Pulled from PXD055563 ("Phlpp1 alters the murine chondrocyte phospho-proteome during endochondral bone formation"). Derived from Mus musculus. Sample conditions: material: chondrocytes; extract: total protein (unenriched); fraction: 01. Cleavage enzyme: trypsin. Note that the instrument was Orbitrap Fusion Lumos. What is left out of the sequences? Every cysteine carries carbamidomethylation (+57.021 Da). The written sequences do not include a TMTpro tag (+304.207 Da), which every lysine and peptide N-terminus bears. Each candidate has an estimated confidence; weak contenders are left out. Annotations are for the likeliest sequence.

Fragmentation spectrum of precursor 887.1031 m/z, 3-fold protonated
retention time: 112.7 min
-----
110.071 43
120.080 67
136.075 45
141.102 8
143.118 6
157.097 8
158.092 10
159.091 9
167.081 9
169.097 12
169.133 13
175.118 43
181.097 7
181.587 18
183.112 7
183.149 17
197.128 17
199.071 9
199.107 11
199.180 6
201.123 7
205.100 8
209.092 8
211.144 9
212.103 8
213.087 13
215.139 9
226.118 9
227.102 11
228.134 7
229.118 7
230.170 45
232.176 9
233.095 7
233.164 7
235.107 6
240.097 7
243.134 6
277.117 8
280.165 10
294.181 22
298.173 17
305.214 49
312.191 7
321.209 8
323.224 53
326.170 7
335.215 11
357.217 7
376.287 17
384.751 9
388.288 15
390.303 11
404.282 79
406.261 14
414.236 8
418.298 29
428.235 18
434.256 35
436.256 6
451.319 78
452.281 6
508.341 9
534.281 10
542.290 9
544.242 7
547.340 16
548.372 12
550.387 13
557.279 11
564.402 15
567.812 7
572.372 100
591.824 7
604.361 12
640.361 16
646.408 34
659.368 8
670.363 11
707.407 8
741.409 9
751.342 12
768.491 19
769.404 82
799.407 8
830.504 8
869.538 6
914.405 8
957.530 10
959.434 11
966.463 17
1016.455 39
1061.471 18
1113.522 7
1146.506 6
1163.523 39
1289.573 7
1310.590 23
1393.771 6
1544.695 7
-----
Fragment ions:
- 110.07: Imm-H
- 120.08: Imm-F
- 158.09: y(1)-NH3
- 175.12: y(1)
- 280.17: int(PVT-H2O)
- 298.17: int(PVT)
- 305.21: whole tag
- 376.29: a(1)
- 404.28: b(1)
- 544.24: int(PVTMD)
- 557.28: y(5)
- 572.37: b(3)
- 670.36: y(6)
- 768.49: b(5)
- 799.41: y(7)
- 869.54: b(6)
- 959.43: y(8)
- 1016.46: y(9)
- 1146.51: y(10)-NH3
- 1163.52: y(10)
- 1310.59: y(11)
- 1544.70: y(13)
Proposed sequence: VPAPVTMDSFFFGCELSGHTR - secure
Mods: only the fixed ones
Calculated mass: 2658.2895 Da
Precursor mass error: -0.8 ppm
Intensity explained: 36%
Backbone bonds with an ion: 13 of 20
Protein match: Nucleoplasmin-3 (Npm3, Q9CPP0)
Taxon: Mus musculus
Order not fixed by the main ion series: P2-A3, P4-V5, M7-D8, S9-F10, S17-T20